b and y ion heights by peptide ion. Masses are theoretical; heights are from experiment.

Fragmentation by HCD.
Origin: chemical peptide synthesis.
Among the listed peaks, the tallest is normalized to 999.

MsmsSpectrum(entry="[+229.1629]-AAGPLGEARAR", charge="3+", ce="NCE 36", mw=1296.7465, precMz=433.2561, ions=[(175.119, 220, "y1"), (201.632, 10, "y3^2+"), (237.151, 380, "y4^2+"), (246.156, 70, "y2"), (301.207, 70, "b1"), (301.672, 10, "y5^2+"), (330.183, 30, "y6^2+"), (372.244, 90, "b2"), (429.266, 999, "b3"), (435.251, 80, "y8^2+"), (463.762, 110, "y9^2+"), (473.294, 50, "y4"), (499.281, 160, "y10^2+"), (526.319, 20, "b4"), (526.806, 60, "b9^2+"), (602.337, 20, "y5"), (639.403, 50, "b5"), (659.358, 100, "y6"), (696.424, 70, "b6"), (772.442, 30, "y7"), (825.467, 70, "b7"), (869.495, 30, "y8"), (896.504, 10, "b8"), (926.517, 30, "y9"), (997.554, 10, "y10")])

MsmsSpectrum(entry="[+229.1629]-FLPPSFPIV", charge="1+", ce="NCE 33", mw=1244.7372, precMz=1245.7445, ions=[(231.170, 20, "y2"), (328.223, 170, "y3"), (377.239, 679, "b1"), (475.292, 60, "y4"), (490.323, 999, "b2"), (587.375, 110, "b3"), (659.376, 60, "y6"), (756.429, 859, "y7"), (771.460, 140, "b5"), (869.513, 30, "y8"), (918.529, 130, "b6"), (1128.666, 20, "b8")])

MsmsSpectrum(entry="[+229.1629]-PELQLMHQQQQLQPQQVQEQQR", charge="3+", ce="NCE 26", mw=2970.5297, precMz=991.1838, ions=[(431.236, 55, "y3"), (560.279, 55, "y4"), (570.791, 111, "y9^2+"), (603.829, 166, "b8^2+"), (667.858, 166, "b9^2+"), (688.337, 111, "y5"), (731.887, 222, "b10^2+"), (787.406, 111, "y6"), (795.917, 389, "b11^2+"), (852.459, 444, "b12^2+"), (915.464, 55, "y7"), (916.488, 999, "b13^2+"), (941.533, 111, "b6"), (1078.592, 111, "b7"), (1140.576, 666, "y9"), (1142.607, 111, "b17^2+"), (1268.634, 111, "y10")])

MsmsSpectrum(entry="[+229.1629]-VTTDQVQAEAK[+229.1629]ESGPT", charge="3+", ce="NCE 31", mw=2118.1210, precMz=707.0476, ions=[(120.066, 30, "y1"), (217.118, 651, "y2"), (274.140, 151, "y3"), (329.239, 91, "b1"), (361.172, 61, "y4"), (430.286, 76, "b2"), (490.214, 30, "y5"), (531.334, 106, "b3"), (559.798, 30, "y9^2+"), (646.361, 394, "b4"), (673.362, 61, "y11^2+"), (774.419, 999, "b5"), (815.464, 272, "b11^2+"), (847.472, 212, "y6"), (873.488, 409, "b6"), (879.986, 348, "b12^2+"), (918.509, 257, "y7"), (923.502, 348, "b13^2+"), (952.012, 333, "b14^2+"), (1001.547, 76, "b7"), (1047.552, 151, "y8"), (1072.584, 61, "b8"), (1118.589, 197, "y9"), (1246.648, 76, "y10")])

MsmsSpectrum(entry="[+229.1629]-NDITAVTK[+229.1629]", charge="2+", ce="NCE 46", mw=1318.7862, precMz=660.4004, ions=[(344.213, 180, "b1"), (376.276, 230, "y1"), (459.240, 999, "b2"), (477.323, 210, "y2"), (572.324, 170, "b3"), (576.392, 60, "y3"), (647.429, 40, "y4"), (673.372, 230, "b4"), (744.409, 170, "b5"), (748.477, 60, "y5"), (843.477, 50, "b6"), (861.561, 20, "y6")])

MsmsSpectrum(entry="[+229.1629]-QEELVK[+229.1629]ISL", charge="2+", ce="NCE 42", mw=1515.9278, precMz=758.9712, ions=[(219.134, 30, "y2"), (358.229, 629, "b1"), (487.271, 490, "b2"), (593.366, 729, "b6^2+"), (616.314, 999, "b3"), (649.908, 170, "b7^2+"), (689.476, 390, "y4"), (693.424, 60, "b8^2+"), (729.398, 859, "b4"), (788.544, 180, "y5"), (828.466, 639, "b5"), (901.628, 110, "y6"), (1159.714, 80, "y8")])

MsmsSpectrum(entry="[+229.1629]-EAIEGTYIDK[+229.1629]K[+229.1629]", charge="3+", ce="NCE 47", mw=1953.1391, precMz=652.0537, ions=[(359.213, 999, "b1"), (367.270, 330, "y2^2+"), (376.276, 420, "y1"), (424.784, 20, "y3^2+"), (430.250, 889, "b2"), (481.326, 20, "y4^2+"), (543.334, 300, "b3"), (562.858, 20, "y5^2+"), (641.892, 20, "y7^2+"), (672.377, 190, "b4"), (706.414, 20, "y8^2+"), (729.398, 140, "b5"), (733.534, 100, "y2"), (830.446, 130, "b6"), (848.561, 50, "y3"), (961.645, 30, "y4"), (993.509, 50, "b7"), (1106.593, 20, "b8"), (1124.708, 10, "y5"), (1221.620, 40, "b9"), (1282.777, 20, "y7")])

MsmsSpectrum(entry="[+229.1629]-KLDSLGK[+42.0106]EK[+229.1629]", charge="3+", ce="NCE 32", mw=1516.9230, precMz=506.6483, ions=[(293.692, 20, "b3^2+"), (337.208, 60, "b4^2+"), (338.216, 190, "y3^2+"), (366.726, 90, "y4^2+"), (376.276, 559, "y1"), (393.750, 10, "b5^2+"), (422.260, 10, "b6^2+"), (423.268, 40, "y5^2+"), (471.349, 100, "b2"), (505.318, 999, "y2"), (507.313, 150, "b7^2+"), (586.376, 220, "b3"), (673.408, 290, "b4"), (675.424, 160, "y3"), (732.445, 430, "y4"), (786.492, 120, "b5"), (843.514, 70, "b6"), (845.529, 10, "y5")])